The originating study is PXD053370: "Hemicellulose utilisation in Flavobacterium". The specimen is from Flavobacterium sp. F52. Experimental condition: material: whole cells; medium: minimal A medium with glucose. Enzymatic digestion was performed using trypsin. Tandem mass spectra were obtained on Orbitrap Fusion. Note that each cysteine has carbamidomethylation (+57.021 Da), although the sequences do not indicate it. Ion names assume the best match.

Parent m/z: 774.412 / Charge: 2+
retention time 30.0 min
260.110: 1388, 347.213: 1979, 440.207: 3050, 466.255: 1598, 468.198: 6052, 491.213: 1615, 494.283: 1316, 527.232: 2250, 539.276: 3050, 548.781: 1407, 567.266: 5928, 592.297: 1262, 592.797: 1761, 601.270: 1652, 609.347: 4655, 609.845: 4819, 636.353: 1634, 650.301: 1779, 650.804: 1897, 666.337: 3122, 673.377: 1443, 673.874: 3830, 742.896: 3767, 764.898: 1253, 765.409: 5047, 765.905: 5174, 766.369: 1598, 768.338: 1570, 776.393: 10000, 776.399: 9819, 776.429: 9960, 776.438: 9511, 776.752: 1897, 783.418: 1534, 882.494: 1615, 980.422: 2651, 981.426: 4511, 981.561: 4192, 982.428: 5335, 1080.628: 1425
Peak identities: {"y6": 636.35, "y7": 783.42, "y8": 882.49, "y9": 981.56, "y10": 1080.63, "y11^2": 609.35, "y13^2": 673.38, "b3": 260.11, "b5": 468.20, "b6": 567.27, "b7": 666.34, "b8": 765.41, "b11-18^2": 548.78, "b12-18^2": 592.30, "a5": 440.21, "a6": 539.28, "p-17^2": 765.91, "b12-18^2 iso1": 592.80, "y11^2 iso1": 609.85}
Best hit: AMGAHVVVFTTSLSK, 0.99
Molecular formula: C69H114N18O20S; Calculated mass: 1546.8177 Da; Share of listed intensity explained: 42%; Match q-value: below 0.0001; Precursor neutral mass: 1546.809 Da